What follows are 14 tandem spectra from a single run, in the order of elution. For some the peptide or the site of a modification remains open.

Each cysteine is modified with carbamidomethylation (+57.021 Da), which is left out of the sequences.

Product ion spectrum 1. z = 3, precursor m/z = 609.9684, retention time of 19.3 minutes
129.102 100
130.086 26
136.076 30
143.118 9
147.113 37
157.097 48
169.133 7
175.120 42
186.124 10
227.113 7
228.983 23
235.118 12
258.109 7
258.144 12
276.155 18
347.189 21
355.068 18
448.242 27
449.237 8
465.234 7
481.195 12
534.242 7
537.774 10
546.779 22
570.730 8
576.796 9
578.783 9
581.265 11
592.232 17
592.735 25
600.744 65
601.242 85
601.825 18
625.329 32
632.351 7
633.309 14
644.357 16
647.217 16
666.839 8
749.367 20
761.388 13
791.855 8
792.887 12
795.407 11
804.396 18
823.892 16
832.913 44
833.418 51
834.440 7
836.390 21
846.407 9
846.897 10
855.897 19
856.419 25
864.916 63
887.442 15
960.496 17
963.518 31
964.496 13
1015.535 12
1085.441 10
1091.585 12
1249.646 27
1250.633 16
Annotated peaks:
m/z 147.113: y1
m/z 276.155: y2
m/z 347.189: y3
m/z 448.242: y4
m/z 644.357: y6
m/z 887.442: y8
m/z 1015.535: y9
m/z 576.796: y10++
m/z 1249.646: y11
m/z 625.329: y11++
m/z 749.367: y13++
m/z 792.887: y14++
m/z 836.390: y15++
m/z 864.916: y16++
m/z 157.097: b2
m/z 130.086: y1-NH3
m/z 258.144: y2-H2O
m/z 804.396: y15-CH4SO++
m/z 832.913: y16-CH4SO++
m/z 855.897: y16-H2O++
m/z 129.102: a2
m/z 833.418: y16-CH4SO++ isotope
Possible peptides:
1. VGSSTM(ox)PHKENPVTAEK (99%)

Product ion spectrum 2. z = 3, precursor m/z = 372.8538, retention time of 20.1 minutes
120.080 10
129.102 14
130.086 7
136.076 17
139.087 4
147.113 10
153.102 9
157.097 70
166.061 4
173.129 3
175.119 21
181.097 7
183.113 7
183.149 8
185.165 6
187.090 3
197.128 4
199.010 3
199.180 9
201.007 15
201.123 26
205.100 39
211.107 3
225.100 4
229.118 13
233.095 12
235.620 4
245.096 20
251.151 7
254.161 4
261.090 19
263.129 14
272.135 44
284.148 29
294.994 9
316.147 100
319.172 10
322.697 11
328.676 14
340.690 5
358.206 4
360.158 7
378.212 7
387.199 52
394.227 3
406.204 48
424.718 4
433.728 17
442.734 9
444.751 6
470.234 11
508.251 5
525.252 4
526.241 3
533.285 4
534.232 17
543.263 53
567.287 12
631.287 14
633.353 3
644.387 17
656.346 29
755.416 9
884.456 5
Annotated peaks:
m/z 175.119: y1
m/z 319.172: y3
m/z 406.204: y4
m/z 543.263: y5
m/z 272.135: y5++
m/z 656.346: y6
m/z 328.676: y6++
m/z 755.416: y7
m/z 378.212: y7++
m/z 884.456: y8
m/z 442.734: y8++
m/z 508.251: y9++
m/z 233.095: b2
m/z 525.252: y5-H2O
m/z 526.241: y5-NH3
m/z 263.129: y5-H2O++
m/z 433.728: y8-H2O++
m/z 205.100: a2
m/z 360.158: internal-MEV
Possible peptides:
1. TMEVIHSGSR (99%)

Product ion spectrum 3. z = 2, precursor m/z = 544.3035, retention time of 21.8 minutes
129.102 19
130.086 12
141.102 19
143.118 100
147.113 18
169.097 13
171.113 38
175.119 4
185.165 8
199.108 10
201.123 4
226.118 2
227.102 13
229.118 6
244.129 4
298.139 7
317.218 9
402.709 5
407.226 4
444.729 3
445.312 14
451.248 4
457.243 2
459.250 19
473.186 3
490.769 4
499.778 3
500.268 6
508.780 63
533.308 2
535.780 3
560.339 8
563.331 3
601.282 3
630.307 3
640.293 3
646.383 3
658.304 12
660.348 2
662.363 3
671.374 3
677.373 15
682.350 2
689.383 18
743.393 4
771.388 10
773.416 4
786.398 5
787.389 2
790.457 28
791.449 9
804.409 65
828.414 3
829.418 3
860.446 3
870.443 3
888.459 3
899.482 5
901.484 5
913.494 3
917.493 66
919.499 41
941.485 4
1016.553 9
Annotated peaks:
m/z 147.113: y1
m/z 317.218: y3
m/z 445.312: y4
m/z 560.339: y5
m/z 689.383: y6
m/z 804.409: y7
m/z 402.709: y7++
m/z 917.493: y8
m/z 459.250: y8++
m/z 1016.553: y9
m/z 508.780: y9++
m/z 171.113: b2
m/z 771.388: b7
m/z 828.414: b8
m/z 941.485: b9
m/z 129.102: y1-H2O
m/z 130.086: y1-NH3
m/z 671.374: y6-H2O
m/z 786.398: y7-H2O
m/z 787.389: y7-NH3
m/z 899.482: y8-H2O
m/z 499.778: y9-H2O++
m/z 500.268: y9-NH3++
m/z 143.118: a2
m/z 743.393: a7
m/z 913.494: a9
m/z 201.123: internal-ID-CO
m/z 229.118: internal-ID
m/z 244.129: internal-DK
m/z 473.186: internal-IDED
Possible peptides:
1. AVIDEDKGIK (99%)

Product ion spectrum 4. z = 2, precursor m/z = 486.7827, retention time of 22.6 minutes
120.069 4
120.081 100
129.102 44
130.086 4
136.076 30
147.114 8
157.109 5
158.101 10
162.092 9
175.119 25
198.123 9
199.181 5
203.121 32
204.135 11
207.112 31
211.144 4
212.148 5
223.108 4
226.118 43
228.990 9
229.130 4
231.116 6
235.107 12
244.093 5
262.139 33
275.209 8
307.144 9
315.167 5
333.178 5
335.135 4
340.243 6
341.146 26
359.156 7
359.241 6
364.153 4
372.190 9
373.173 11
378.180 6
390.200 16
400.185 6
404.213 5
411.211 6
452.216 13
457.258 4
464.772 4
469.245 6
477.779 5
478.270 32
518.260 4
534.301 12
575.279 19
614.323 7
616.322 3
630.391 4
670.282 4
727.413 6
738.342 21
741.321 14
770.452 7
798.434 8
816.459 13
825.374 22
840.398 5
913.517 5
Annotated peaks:
m/z 175.119: y1
m/z 359.241: y3
m/z 630.391: y6
m/z 816.459: y8
m/z 614.323: b6
m/z 727.413: b7
m/z 798.434: b8
m/z 157.109: y1-H2O
m/z 229.130: y2-NH3
m/z 770.452: a8
m/z 477.779: prec-H2O++
m/z 478.270: prec-NH3++
Possible peptides:
1. RGEGLTLAR (90%)

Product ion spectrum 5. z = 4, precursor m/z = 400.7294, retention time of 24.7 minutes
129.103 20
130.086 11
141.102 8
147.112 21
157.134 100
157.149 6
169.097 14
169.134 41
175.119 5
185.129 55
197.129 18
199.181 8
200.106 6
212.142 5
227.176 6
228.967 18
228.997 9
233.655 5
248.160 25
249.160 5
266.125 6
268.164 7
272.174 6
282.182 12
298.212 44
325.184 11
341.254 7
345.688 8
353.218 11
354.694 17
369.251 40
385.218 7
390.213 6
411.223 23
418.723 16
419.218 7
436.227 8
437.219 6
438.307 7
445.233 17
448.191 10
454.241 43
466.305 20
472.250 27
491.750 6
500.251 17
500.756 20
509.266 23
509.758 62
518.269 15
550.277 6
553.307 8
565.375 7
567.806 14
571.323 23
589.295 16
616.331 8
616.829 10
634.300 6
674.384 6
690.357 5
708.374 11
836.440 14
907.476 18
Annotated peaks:
m/z 147.112: y1
m/z 248.160: y2
m/z 385.218: y3
m/z 472.250: y4
m/z 571.323: y5
m/z 708.374: y6
m/z 354.694: y6++
m/z 390.213: y7++
m/z 836.440: y8
m/z 418.723: y8++
m/z 907.476: y9
m/z 454.241: y9++
m/z 518.269: y10++
m/z 567.806: y11++
m/z 616.331: y12++
m/z 411.223: y12+++
m/z 185.129: b2
m/z 298.212: b3
m/z 369.251: b4
m/z 466.305: b5
m/z 565.375: b6
m/z 129.103: y1-H2O
m/z 130.086: y1-NH3
m/z 553.307: y5-H2O
m/z 345.688: y6-H2O++
m/z 445.233: y9-H2O++
m/z 509.266: y10-H2O++
m/z 509.758: y10-NH3++
m/z 157.134: a2
m/z 341.254: a4
m/z 438.307: a5
m/z 141.102: internal-AP-CO
m/z 169.097: internal-AP
m/z 169.134: internal-PV-CO
m/z 197.129: internal-PV
m/z 199.181: internal-LI-CO
m/z 227.176: internal-LI
m/z 266.125: internal-GAH
m/z 282.182: internal-IAP
m/z 616.829: y12++ isotope
Possible peptides:
1. ALIAPVQAGAHVSHTK (99%)

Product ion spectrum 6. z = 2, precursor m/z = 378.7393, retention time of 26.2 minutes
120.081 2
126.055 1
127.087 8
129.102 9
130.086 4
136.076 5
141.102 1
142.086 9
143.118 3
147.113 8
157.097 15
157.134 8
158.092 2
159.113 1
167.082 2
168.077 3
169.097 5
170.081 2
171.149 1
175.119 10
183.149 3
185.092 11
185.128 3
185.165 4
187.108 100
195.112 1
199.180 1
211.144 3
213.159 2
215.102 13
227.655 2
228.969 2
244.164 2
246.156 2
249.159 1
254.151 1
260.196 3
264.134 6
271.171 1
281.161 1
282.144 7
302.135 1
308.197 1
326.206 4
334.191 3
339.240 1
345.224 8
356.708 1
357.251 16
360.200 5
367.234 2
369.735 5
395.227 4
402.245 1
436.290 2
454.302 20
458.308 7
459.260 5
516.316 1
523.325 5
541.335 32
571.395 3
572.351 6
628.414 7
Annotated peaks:
m/z 175.119: y1
m/z 246.156: y2
m/z 345.224: y3
m/z 458.308: y4
m/z 571.395: y5
m/z 628.414: y6
m/z 168.077: b2-H2O
m/z 281.161: b3-H2O
m/z 282.144: b3-NH3
m/z 395.227: b4-NH3
m/z 158.092: a2
m/z 369.735: prec-H2O++
Possible peptides:
1. QGIIVAR (90%)

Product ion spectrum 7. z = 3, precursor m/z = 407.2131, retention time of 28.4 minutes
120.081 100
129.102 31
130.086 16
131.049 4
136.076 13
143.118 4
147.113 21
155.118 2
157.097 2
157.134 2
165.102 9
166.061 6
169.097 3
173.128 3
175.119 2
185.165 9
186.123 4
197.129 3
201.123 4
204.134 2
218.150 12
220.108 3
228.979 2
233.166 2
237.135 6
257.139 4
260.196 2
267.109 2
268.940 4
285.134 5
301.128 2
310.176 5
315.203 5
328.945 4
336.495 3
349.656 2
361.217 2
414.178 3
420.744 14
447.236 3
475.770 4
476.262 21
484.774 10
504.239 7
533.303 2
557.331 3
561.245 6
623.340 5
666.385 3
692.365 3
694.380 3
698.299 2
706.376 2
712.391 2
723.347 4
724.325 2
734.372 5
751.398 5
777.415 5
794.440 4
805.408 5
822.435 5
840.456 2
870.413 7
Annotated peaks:
m/z 147.113: y1
m/z 310.176: y2
m/z 447.236: y3
m/z 723.347: y5
m/z 870.413: y6
m/z 504.239: y7++
m/z 336.495: y7+++
m/z 129.102: y1-H2O
m/z 130.086: y1-NH3
m/z 185.165: a2
m/z 237.135: internal-VH
m/z 257.139: internal-HF-CO
m/z 267.109: internal-EH
m/z 285.134: internal-HF
m/z 301.128: internal-HY
m/z 414.178: internal-FEH
m/z 561.245: internal-HFFE
m/z 120.081: immonium F
m/z 136.076: immonium Y
Possible peptides:
1. IVHFFEHYK (99%)

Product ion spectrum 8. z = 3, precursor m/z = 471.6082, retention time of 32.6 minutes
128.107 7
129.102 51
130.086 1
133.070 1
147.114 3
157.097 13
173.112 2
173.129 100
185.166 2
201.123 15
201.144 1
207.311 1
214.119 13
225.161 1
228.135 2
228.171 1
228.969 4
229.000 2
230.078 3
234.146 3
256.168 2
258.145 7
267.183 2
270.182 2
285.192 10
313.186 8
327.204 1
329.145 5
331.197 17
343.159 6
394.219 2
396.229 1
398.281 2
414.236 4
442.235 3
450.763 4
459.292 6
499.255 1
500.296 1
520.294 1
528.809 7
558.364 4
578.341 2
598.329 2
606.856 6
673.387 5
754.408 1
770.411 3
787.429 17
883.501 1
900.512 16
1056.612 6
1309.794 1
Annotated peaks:
m/z 147.114: y1
m/z 234.146: y2
m/z 331.197: y3
m/z 459.292: y4
m/z 558.364: y5
m/z 673.387: y6
m/z 787.429: y7
m/z 394.219: y7++
m/z 900.512: y8
m/z 450.763: y8++
m/z 500.296: y9++
m/z 1056.612: y10
m/z 528.809: y10++
m/z 578.341: y11++
m/z 606.856: y12++
m/z 201.123: b2
m/z 258.145: b3
m/z 414.236: b5
m/z 129.102: y1-H2O
m/z 130.086: y1-NH3
m/z 313.186: y3-H2O
m/z 157.097: y3-H2O++
m/z 770.411: y7-NH3
m/z 883.501: y8-NH3
m/z 520.294: y10-NH3++
m/z 598.329: y12-NH3++
m/z 396.229: b5-H2O
m/z 173.129: a2
m/z 214.119: internal-GVG
m/z 228.135: internal-IN
m/z 228.171: internal-VK
m/z 230.078: internal-ND
m/z 256.168: internal-VGV
m/z 270.182: internal-GVI
m/z 327.204: internal-VIN
m/z 329.145: internal-NDV
Possible peptides:
1. TVGVGVINDVKPSK (99%)

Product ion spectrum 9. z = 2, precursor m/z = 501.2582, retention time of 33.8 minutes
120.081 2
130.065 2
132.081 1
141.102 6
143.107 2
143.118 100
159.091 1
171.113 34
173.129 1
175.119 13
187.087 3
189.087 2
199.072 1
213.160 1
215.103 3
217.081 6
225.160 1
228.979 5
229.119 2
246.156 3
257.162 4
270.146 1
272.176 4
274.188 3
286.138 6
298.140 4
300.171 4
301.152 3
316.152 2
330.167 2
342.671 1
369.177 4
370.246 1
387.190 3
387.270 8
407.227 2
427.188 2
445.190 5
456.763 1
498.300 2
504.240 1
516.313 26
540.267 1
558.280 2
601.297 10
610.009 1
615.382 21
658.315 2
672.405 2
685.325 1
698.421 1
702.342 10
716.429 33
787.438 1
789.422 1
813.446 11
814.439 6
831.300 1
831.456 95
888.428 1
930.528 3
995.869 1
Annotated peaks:
m/z 175.119: y1
m/z 246.156: y2
m/z 504.240: y4
m/z 601.297: y5
m/z 301.152: y5++
m/z 702.342: y6
m/z 888.428: y7
m/z 300.171: b2
m/z 685.325: y6-NH3
m/z 342.671: y6-H2O++
m/z 272.176: a2
m/z 159.091: immonium W
Possible peptides:
1. LWTPEEAR (90%)
Likely interfering peptide: AVDTVEIVR [z=2] - b2 171.113, y2 274.188, b3 286.138, b4 387.190, y3 387.270, y4 516.313, y5 615.382, y6 716.429, y7 831.456, y8 930.528

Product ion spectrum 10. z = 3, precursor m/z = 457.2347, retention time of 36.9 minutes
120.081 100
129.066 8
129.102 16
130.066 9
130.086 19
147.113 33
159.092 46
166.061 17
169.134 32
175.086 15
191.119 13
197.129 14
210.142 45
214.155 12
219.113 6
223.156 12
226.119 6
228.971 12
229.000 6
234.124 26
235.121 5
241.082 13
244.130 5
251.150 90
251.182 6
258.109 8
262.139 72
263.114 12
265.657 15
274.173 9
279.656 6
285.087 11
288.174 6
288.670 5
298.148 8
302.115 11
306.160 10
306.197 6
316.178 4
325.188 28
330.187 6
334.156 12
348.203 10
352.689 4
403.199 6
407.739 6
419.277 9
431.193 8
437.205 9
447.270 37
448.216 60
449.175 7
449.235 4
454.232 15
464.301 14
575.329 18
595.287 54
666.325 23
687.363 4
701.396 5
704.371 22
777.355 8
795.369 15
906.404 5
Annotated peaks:
m/z 147.113: y1
m/z 262.139: y2
m/z 448.216: y3
m/z 595.287: y4
m/z 298.148: y4++
m/z 666.325: y5
m/z 795.369: y6
m/z 251.150: b2
m/z 348.203: b3
m/z 447.270: b4
m/z 575.329: b5
m/z 704.371: b6
m/z 352.689: b6++
m/z 129.102: y1-H2O
m/z 130.086: y1-NH3
m/z 244.130: y2-H2O
m/z 431.193: y3-NH3
m/z 777.355: y6-H2O
m/z 906.404: y7-NH3
m/z 279.656: b5-NH3++
m/z 223.156: a2
m/z 419.277: a4
m/z 169.134: internal-PV-CO
m/z 191.119: internal-AF-CO
m/z 197.129: internal-PV
m/z 219.113: internal-AF
m/z 235.121: internal-HP
m/z 258.109: internal-QE
m/z 302.115: internal-WD
m/z 306.160: internal-FW-CO
m/z 325.188: internal-PVQ
m/z 334.156: internal-FW
m/z 454.232: internal-PVQE
m/z 120.081: immonium F
m/z 159.092: immonium W
Possible peptides:
1. LHPVQEAFWDK (99%)

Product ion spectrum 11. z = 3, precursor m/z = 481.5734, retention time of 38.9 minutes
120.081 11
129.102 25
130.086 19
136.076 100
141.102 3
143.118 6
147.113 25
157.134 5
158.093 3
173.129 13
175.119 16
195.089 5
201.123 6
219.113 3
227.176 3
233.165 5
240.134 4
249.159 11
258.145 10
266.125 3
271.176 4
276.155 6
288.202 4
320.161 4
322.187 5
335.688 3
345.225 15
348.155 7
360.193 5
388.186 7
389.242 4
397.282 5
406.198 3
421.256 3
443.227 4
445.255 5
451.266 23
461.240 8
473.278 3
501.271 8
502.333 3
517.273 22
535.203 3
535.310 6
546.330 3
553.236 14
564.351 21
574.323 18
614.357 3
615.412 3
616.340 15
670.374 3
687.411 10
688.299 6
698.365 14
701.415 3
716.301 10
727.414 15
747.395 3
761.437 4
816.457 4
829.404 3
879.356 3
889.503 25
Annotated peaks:
m/z 175.119: y1
m/z 288.202: y2
m/z 451.266: y3
m/z 564.351: y4
m/z 727.414: y5
m/z 195.089: b2
m/z 266.125: b3
m/z 553.236: b6
m/z 716.301: b7
m/z 879.356: b8
m/z 158.093: y1-NH3
m/z 271.176: y2-NH3
m/z 136.076: immonium Y
Possible peptides:
1. HGATEGYYIYLR (99%)
Likely interfering peptide: TVM(ox)LILEK [z=2] - y1 147.113, b2 201.123, y2 276.155, y3 389.242, b4 461.240, y5 615.412, b6 687.411, b7 816.457

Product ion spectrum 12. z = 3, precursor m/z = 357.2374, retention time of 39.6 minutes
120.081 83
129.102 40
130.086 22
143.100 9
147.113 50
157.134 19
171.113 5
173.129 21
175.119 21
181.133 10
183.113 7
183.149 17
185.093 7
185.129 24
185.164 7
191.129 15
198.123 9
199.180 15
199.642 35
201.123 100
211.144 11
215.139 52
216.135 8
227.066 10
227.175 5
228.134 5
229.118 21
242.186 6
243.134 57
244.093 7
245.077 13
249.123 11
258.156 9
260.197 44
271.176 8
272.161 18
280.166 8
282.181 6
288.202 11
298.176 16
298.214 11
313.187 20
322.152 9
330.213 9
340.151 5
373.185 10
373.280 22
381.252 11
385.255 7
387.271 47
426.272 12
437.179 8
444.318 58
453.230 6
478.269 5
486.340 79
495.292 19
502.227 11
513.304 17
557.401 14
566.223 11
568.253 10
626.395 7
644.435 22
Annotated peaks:
m/z 147.113: y1
m/z 260.197: y2
m/z 373.280: y3
m/z 444.318: y4
m/z 557.401: y5
m/z 644.435: y6
m/z 216.135: b2
m/z 313.187: b3
m/z 426.272: b4
m/z 513.304: b5
m/z 129.102: y1-H2O
m/z 130.086: y1-NH3
m/z 242.186: y2-H2O
m/z 198.123: b2-H2O
m/z 495.292: b5-H2O
m/z 272.161: internal-SLA
m/z 280.166: internal-SPI-H2O
m/z 298.176: internal-SPI
m/z 298.214: internal-LAL
Possible peptides:
1. KSPISLALIK (99%)

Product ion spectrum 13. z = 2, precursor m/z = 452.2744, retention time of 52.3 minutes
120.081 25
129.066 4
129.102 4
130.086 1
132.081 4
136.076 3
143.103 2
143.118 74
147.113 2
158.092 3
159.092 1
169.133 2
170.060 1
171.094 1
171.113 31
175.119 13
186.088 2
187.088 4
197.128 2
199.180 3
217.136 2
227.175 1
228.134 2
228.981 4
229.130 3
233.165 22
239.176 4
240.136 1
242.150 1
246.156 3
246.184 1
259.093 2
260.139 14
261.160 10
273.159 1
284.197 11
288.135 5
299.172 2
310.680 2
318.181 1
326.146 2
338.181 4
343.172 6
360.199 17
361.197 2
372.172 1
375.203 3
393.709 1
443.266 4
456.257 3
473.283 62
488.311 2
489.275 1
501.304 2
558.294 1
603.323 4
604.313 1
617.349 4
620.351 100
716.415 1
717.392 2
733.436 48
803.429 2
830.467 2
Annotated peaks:
m/z 175.119: y1
m/z 246.156: y2
m/z 360.199: y3
m/z 473.283: y4
m/z 620.351: y5
m/z 310.680: y5++
m/z 733.436: y6
m/z 171.113: b2
m/z 284.197: b3
m/z 158.092: y1-NH3
m/z 229.130: y2-NH3
m/z 343.172: y3-NH3
m/z 456.257: y4-NH3
m/z 603.323: y5-NH3
m/z 716.415: y6-NH3
m/z 143.118: a2
m/z 443.266: prec-H2O++
m/z 186.088: internal-NA
m/z 199.180: internal-LL-CO
m/z 227.175: internal-LL
m/z 228.134: internal-LN
m/z 233.165: internal-LF-CO
m/z 261.160: internal-LF
m/z 299.172: internal-LNA
m/z 375.203: internal-FLN
m/z 120.081: immonium F
Possible peptides:
1. GLLFLNAR (99%)

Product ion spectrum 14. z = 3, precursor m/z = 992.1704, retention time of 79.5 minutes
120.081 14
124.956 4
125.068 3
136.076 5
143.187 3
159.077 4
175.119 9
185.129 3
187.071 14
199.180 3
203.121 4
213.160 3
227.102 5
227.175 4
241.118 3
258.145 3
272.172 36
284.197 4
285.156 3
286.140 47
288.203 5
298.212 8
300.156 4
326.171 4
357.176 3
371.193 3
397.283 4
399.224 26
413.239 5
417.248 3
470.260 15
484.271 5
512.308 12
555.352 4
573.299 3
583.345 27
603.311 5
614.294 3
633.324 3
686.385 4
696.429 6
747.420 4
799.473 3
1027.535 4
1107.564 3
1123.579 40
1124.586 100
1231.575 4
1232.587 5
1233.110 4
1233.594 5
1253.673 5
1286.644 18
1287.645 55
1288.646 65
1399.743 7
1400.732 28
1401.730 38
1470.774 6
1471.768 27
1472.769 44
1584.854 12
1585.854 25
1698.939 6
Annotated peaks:
m/z 175.119: y1
m/z 272.172: y2
m/z 573.299: y5
m/z 686.385: y6
m/z 799.473: y7
m/z 1253.673: y11
m/z 1286.644: y22-H2O++
m/z 203.121: a2
m/z 120.081: immonium F
m/z 136.076: immonium Y
Possible peptides:
1. MVPGMLTNPYLEDFIEPEVLLVSDPR (60%)

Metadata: Recorded for this sample: organism: Metallosphaera javensis; material: whole cells; treatment: none (host monoculture). The proteins underwent trypsin digestion. Instrument: Orbitrap Exploris 480; fragmentation: HCD.